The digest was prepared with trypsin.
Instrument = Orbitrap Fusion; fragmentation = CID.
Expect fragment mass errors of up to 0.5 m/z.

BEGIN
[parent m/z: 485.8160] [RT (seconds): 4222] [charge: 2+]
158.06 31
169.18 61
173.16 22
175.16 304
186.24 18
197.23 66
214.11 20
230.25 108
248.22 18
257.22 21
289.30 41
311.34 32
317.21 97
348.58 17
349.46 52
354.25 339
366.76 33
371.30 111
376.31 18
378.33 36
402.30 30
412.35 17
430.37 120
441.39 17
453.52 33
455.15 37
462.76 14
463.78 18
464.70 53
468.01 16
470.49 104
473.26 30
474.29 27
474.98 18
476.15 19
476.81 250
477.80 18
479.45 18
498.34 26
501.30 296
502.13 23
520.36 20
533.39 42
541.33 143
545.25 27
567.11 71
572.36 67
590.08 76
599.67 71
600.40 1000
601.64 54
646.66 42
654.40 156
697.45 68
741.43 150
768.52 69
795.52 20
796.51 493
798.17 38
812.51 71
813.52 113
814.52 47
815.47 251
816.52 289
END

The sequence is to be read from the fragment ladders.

With a charge of 2+, the precursor at m/z 485.8160 amounts to 969.617 Da as a neutral molecule.

y series, C-terminal end first, starting from the mass of water plus a proton (19.018):
y1 175.16: +156.14 = R
y3 371.30: +196.14 = maybe P + V; order not shown
y4 470.49: +99.19 = V
y5 541.33: +70.84 = A
y6 654.40: +113.07 = L/I
Delta (MH+ - last y): 316.22 = S with the terminal +229.16

b series, read from the N-terminus, beginning at a proton (1.007):
b1 317.21: +316.20 = S with the terminal +229.16
b2 430.37: +113.16 = L/I
b3 501.30: +70.93 = A
b4 600.40: +99.10 = V
b5 697.45: +97.05 = P
b6 796.51: +99.06 = V
Last b ion to MH+ minus water: 156.10 = R

This spectrum was matched to (tmt)-SLAVPVR, which has a computed mass of 969.617 Da. Telling L from I takes more than these masses.

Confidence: 99%
Fragment ions:
mz,ion
158.06,y_1-NH3
175.16,y_1
257.22,y_2-NH3
289.30,a_1
317.21,b_1
354.25,y_3-NH3
371.30,y_3
402.30,a_2
430.37,b_2
470.49,y_4
473.26,a_3
476.81,precursor-H2O 2+
501.30,b_3
502.13,b_3 iso1
541.33,y_5
572.36,a_4
600.40,b_4
654.40,y_6
697.45,b_5
768.52,a_6
796.51,b_6